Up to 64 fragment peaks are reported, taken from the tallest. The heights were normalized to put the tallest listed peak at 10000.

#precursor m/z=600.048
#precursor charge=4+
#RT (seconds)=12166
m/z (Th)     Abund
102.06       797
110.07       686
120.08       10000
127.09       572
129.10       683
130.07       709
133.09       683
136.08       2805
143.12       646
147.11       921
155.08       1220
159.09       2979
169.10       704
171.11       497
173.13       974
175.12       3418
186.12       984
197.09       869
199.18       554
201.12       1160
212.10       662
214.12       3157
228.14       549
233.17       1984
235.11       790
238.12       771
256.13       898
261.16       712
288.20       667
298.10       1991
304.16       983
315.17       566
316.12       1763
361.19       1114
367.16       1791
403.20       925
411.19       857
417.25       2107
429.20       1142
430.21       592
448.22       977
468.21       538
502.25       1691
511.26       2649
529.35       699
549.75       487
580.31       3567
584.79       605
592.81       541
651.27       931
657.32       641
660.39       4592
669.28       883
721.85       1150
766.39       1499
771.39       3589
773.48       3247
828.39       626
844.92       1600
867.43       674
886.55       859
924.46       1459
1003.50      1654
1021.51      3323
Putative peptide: VNFSPPGDTNSLFPGTWYLER
Posterior probability: 0.99
Lower-ranked matches: -
Modifications: none | Formula: C111H157N27O33 | Calculated mass: 2396.1437 Da | Explained intensity: 64% | Cleavages seen: 12 of 20 | Protein: Hydroxymethylglutaryl-CoA synthase, mitochondrial (HMGCS2, P54868) | Taxon: Homo sapiens | Order taken from the database: V1-N2, P5-L12
Explained peaks:
175.12  y1
304.16  y2
417.25  y3
580.31  y4
766.39  y5
867.43  y6
924.46  y7
1021.51  y8
511.26  y8 2+
584.79  y9 2+
214.12  b2
361.19  b3
448.22  b4
1003.50  y8-H2O
502.25  y8-H2O 2+
197.09  b2-NH3
430.21  b4-H2O
186.12  a2
127.09  PG-CO internal
155.08  PG internal
173.13  SL-CO internal
201.12  SL internal
233.17  LF-CO internal
235.11  FS internal
238.12  PGT-H2O internal
256.13  PGT internal
261.16  LF internal
315.17  NSL internal
367.16  PPGD internal
403.20  FPGT internal
468.21  PPGDT internal
102.06  immonium E
120.08  immonium F
136.08  immonium Y
159.09  immonium W

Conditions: The sample material stems from Homo sapiens. Cleaved with trypsin. The spectra were recorded with HCD fragmentation.